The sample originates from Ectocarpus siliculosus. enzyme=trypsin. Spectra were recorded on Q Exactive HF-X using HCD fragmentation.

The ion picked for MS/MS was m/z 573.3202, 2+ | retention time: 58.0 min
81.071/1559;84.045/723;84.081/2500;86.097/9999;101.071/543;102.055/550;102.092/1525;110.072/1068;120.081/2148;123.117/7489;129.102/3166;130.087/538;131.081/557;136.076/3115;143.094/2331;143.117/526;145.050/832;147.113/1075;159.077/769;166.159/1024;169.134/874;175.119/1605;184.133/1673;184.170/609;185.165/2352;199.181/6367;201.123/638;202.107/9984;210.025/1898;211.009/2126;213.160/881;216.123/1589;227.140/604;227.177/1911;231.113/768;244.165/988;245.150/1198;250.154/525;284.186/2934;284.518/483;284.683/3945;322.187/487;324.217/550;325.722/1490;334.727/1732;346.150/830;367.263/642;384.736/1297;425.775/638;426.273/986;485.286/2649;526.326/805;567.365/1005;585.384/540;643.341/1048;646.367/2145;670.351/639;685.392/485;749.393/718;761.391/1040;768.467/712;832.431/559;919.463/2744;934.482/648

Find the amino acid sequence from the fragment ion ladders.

Precursor at m/z 573.3202 and 2+, hence neutral mass 1144.626 Da.

The y ions, taken from the C-terminus, build up from water plus a proton (19.018):
y1 175.119: +156.101 = R
y2 322.187: +147.068 = F
y ion 646.367: +324.180 = an unresolved gap
y ion 761.391: +115.024 = D
y ion 832.431: +71.040 = A
y ion 919.463: +87.032 = S
Whole peptide (MH+) minus the last y ion: 226.17 = tentatively L/I + L/I

Sequence with mass gaps: [gap 226.17]SAD[gap 324.180]FR.

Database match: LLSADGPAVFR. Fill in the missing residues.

LL weighs 226.168, for the gap of 226.17.
GPAV weighs 324.180, for the gap of 324.180.
Calculated mass 1144.624 Da; observed 1144.626 Da.

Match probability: 99%
Matched peaks: 175.119 is y1, 322.187 is y2, 646.367 is y6, 761.391 is y7, 832.431 is y8, 919.463 is y9, 227.177 is b2, 199.181 is a2, 86.097 is imm. L/I, 120.081 is imm. F